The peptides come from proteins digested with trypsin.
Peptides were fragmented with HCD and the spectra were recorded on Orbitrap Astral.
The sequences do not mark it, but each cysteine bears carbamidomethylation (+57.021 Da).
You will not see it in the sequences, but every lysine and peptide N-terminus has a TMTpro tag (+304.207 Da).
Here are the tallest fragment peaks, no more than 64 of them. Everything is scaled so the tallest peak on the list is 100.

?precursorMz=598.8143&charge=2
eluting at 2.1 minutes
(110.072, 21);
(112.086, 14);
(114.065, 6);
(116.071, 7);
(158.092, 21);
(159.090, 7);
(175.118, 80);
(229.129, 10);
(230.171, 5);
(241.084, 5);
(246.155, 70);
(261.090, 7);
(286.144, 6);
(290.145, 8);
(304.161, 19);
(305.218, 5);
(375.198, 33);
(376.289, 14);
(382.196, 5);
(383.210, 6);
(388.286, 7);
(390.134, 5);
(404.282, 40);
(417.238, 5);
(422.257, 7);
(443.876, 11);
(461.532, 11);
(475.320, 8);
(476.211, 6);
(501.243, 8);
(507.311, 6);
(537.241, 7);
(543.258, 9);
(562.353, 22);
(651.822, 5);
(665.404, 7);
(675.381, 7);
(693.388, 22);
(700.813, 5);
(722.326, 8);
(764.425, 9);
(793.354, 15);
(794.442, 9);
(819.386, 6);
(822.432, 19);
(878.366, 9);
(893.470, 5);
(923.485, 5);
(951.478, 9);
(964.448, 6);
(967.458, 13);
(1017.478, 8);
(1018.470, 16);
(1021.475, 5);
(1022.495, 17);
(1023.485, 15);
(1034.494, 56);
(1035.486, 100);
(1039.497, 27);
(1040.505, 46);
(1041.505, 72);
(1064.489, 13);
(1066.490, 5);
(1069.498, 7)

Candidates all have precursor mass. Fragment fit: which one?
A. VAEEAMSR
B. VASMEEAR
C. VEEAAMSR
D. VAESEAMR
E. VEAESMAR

Option B, VASMEEAR.

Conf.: 99%
Peaks accounted for: 175.118 (y1); 246.155 (y2); 404.282 (b1); 375.198 (y3); 693.388 (b4); 562.353 (b3); 158.092 (y1-NH3); 822.432 (b5); 1022.495 (b7); 793.354 (y7); 112.086 (imm R-NH3); 376.289 (a1); 229.129 (y2-NH3); 951.478 (b6); 794.442 (a5); 475.320 (b2); 722.326 (y6); 675.381 (b4-H2O); 923.485 (a6); 390.134 (internal MEE)